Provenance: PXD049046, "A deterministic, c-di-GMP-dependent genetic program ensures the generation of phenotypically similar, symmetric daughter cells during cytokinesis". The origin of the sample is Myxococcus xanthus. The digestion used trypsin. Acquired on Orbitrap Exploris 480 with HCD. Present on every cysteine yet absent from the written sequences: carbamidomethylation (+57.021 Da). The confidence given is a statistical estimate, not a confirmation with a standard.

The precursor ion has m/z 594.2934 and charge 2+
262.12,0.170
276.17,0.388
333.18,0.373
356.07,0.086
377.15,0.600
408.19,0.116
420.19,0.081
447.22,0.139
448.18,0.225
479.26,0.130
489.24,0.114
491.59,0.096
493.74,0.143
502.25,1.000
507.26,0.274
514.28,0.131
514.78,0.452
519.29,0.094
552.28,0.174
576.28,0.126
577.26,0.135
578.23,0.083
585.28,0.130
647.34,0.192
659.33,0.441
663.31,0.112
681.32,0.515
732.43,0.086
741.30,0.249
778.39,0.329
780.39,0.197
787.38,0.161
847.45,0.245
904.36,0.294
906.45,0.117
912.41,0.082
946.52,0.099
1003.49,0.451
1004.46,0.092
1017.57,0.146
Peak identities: 659.33 y5+, 787.38 y6+, 585.28 p-H2O++
Top hit: ALSEQPSNWR (prob. 60%)